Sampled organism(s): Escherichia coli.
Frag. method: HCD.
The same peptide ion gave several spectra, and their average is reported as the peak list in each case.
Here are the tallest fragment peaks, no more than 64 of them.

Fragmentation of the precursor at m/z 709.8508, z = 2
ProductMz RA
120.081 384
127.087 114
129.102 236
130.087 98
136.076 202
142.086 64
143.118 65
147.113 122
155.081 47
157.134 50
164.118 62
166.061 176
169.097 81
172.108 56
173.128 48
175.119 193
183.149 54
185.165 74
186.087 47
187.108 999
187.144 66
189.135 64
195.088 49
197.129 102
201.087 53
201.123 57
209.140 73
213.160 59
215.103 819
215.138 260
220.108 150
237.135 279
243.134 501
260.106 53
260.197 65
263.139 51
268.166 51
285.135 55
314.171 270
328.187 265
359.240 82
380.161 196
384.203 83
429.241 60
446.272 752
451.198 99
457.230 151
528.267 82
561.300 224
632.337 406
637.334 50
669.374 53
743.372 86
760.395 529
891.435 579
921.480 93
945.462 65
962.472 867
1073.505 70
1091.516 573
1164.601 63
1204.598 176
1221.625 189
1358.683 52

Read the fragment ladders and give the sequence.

The precursor m/z of 709.8508 at charge 2+ translates to a neutral mass of 1417.687 Da.

y series from the C-terminal end, starting value H2O + H+ (19.018):
y1 175.119: +156.101 = R
y3 359.240: +184.121 = a gap that could be A + L/I
y4 446.272: +87.032 = S
y5 561.300: +115.028 = D
y6 632.337: +71.037 = A
y7 760.395: +128.058 = Q
y8 891.435: +131.040 = M
y9 962.472: +71.037 = A
y10 1091.516: +129.044 = E
y11 1204.598: +113.082 = L/I
End of the y ladder to MH+: 214.10 = a gap that could be D + V

b fragments, read from the N-terminus, starting with one proton (1.007):
b2 215.103: +214.096 = a gap that could be D + V
b3 328.187: +113.084 = L/I
b4 457.230: +129.043 = E
b5 528.267: +71.037 = A

These singly charged ions give only part of the sequence: [214.096 Da]LEAMQADS[184.121 Da]R. L stands for leucine or isoleucine, which have the same mass.

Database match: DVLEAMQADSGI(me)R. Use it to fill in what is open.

DV weighs 214.095, for the gap of 214.096.
GI(me) weighs 184.121, for the gap of 184.121.
Total: 1417.687 Da calculated, 1417.687 Da from the precursor.

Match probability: 0.99
What each peak is:
| m/z | ion |
|---|---|
| 187.108 | a2+ |
| 962.472 | y9+ |
| 215.103 | b2+ |
| 446.272 | y4+ |
| 891.435 | y8+ |
| 1091.516 | y10+ |
| 760.395 | y7+ |
| 243.134 | int LE |
| 632.337 | y6+ |
| 314.171 | int LEA |
| 328.187 | b3+ |
| 215.138 | int LE-CO |
| 561.300 | y5+ |
| 175.119 | y1+ |
| 1204.598 | y11+ |
| 457.230 | b4+ |
| 743.372 | y7-NH3+ |
| 528.267 | b5+ |
| 359.240 | y3+ |
| 185.165 | int VL-CO |
| 1073.505 | y10-H2O+ |
| 429.241 | y4-NH3+ |
| 213.160 | int VL |
| 201.087 | int EA |
| 260.106 | int MQ |